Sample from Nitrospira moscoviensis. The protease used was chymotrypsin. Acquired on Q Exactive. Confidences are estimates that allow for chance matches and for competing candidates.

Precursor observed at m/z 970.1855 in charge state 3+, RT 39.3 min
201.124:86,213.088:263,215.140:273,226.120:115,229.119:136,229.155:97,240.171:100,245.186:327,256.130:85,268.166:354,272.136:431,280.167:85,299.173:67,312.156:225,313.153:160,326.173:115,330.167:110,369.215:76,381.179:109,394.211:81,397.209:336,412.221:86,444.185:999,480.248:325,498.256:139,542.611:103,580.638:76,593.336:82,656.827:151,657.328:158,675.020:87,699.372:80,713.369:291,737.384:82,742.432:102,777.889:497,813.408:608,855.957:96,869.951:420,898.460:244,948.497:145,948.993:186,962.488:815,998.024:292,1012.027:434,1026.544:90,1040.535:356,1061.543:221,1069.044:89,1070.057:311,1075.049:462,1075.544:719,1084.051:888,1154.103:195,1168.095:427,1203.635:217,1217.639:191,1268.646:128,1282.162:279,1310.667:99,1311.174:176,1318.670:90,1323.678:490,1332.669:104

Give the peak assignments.
y2	245.19
y7	742.43
b2	272.14
b4	444.19
b11^2	656.83
b12^2	713.37
b13^2	777.89
b14^2	813.41
b15^2	869.95
b16^2	898.46
b17^2	962.49
b18^2	1012.03
b19^2	1040.54
b20^2	1084.05
b22^2	1168.10
b23^2	1217.64
b24^2	1282.16
b25^2	1332.67
b20-18^2	1075.05
b20-17^2	1075.54
b25-18^2	1323.68
int(EV-28)	201.12
int(TL)	215.14
int(EV)	229.12
int(SPA)	256.13
int(PAV)	268.17
int(LGQ)	299.17
int(VET-18)	312.16
int(GSPA)	313.15
int(VET)	330.17
int(PAVE)	397.21
int(PAVET)	498.26
b11^2 iso1	657.33

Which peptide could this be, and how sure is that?
RDGDWQVREVAIEALGQVGSPAVETLL
P(correct): 0.90